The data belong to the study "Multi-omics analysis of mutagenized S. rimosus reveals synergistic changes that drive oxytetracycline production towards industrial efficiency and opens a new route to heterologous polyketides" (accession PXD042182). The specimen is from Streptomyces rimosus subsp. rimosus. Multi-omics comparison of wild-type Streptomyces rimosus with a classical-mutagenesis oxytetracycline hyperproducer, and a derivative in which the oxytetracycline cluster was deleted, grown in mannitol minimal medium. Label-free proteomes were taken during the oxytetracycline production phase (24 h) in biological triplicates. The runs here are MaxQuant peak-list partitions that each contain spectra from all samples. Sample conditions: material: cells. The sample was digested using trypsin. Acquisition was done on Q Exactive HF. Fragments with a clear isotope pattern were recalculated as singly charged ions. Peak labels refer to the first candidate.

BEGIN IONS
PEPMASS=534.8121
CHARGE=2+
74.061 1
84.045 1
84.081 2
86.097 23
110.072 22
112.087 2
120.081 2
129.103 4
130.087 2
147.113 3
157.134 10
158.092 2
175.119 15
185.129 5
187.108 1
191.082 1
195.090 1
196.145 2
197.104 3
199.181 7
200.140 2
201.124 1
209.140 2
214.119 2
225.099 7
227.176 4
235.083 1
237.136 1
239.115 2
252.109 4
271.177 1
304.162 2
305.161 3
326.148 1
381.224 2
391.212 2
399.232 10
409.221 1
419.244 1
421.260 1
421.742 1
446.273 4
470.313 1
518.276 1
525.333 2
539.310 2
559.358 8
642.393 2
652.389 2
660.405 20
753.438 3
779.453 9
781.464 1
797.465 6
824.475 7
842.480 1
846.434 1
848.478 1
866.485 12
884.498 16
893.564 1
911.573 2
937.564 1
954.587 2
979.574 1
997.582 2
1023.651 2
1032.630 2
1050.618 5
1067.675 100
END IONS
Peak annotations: {"y1 +R": 175.119, "y4 +SAL": 446.273, "y5 +L": 559.358, "y6 +T": 660.405, "y7 +H": 797.465, "y7(2+)": 399.232, "y8 +S": 884.498, "y9 +L": 997.582, "b2 +AL": 185.129, "b4 +SH": 409.221, "b8(2+)": 391.212, "y1-NH3": 158.092, "y2-NH3": 271.177, "y6-H2O": 642.393, "y7-H2O": 779.453, "y8-H2O": 866.485, "y9-H2O": 979.574, "a2": 157.134, "a4": 381.224, "internal SH-CO": 197.104, "internal LS": 201.124, "internal SH": 225.099, "internal HT": 239.115, "internal SHT": 326.148, "imm T": 74.061, "imm L/I": 86.097, "imm H": 110.072, "imm R-NH3": 112.087}
Putative IDs:
  ALSHTLSALR (99%)
Calculated monoisotopic mass: 1067.6087 Da
Share of listed intensity explained: 50%
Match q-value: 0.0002
Species: Streptomyces rimosus